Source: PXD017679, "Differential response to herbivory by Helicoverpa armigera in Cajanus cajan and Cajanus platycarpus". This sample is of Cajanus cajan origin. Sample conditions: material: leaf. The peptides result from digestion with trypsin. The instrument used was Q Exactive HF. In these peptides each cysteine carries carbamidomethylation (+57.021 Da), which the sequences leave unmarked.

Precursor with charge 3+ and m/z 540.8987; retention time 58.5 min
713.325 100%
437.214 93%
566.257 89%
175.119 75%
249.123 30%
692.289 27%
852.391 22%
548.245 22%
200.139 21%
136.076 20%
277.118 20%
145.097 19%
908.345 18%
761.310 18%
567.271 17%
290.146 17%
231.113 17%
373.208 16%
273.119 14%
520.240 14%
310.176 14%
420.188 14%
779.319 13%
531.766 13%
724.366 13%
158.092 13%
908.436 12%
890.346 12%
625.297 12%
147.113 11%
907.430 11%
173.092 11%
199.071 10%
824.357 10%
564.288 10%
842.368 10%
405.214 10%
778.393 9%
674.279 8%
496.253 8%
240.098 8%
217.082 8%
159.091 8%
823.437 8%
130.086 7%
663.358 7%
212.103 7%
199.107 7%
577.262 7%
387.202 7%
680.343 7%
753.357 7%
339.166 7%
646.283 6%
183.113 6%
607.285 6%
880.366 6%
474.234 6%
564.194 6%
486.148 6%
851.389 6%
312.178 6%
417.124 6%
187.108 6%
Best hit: KFEDGDSEFEFDR (prob. 99%)
Modified residues: none; Molecular formula: C71H97N17O27; Theoretical neutral mass: 1619.6740 Da; Share of listed intensity explained: 61%; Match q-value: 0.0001; From protein: Early nodulin-like protein 2 (KK1_014273, A0A151SVM2); Organism: Cajanus cajan; Neutral mass: 1619.674 Da
Peak annotations: y5 at 713.325, y3 at 437.214, y4 at 566.257, y1 at 175.119, internal FE-CO at 249.123, b6 at 692.289, y4-H2O at 548.245, internal FE at 277.118, b7-H2O at 761.310, y2 at 290.146, y2-NH3 at 273.119, b4 at 520.240, y3-NH3 at 420.188, b7 at 779.319, y1-NH3 at 158.092, b8-H2O at 890.346, internal SE-H2O at 199.071, y6-H2O at 824.357, y6 at 842.368, b3 at 405.214, b6-H2O at 674.279, internal SE at 217.082, b5 at 577.262, b3-H2O at 387.202, internal EDGD at 417.124